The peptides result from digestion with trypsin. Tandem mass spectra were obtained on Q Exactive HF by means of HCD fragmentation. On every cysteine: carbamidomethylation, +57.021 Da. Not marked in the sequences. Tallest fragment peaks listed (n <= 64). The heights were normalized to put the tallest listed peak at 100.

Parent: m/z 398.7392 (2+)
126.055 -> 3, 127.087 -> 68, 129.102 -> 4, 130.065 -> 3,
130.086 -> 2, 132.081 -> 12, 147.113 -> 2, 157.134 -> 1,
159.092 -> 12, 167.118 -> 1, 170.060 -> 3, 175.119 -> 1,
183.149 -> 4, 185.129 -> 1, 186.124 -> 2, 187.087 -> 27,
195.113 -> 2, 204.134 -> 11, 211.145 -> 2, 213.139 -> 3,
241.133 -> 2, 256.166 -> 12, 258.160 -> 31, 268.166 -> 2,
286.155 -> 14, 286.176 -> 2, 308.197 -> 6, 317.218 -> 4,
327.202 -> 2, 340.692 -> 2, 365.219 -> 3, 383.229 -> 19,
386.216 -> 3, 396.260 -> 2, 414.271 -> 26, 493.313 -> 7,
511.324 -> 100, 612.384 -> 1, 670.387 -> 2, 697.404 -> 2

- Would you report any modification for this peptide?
  No, there is none to report.

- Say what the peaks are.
  147.11: y1
204.13: y2
317.22: y3
414.27: y4
511.32: y5
256.17: y5++
697.40: y6
286.16: b2
129.10: y1-H2O
130.09: y1-NH3
186.12: y2-H2O
396.26: y4-H2O
340.69: y6-NH3++
258.16: a2
167.12: int. PP-CO
183.15: int. PI-CO
195.11: int. PP
211.15: int. PI
268.17: int. PIG
308.20: int. PPI
365.22: int. PPIG
159.09: Imm-W

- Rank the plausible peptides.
  VWPPIGK 99%

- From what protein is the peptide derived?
  Ribulose bisphosphate carboxylase small subunit 2B, chloroplastic (RBCS-2B, P10797, Arabidopsis thaliana), residues 58 to 64; number of other genes with the same peptide: 6.

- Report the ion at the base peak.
  At m/z 511.324: y5, corresponding to the last 5 residues (PPIGK), charge 1+.

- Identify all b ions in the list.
  b2.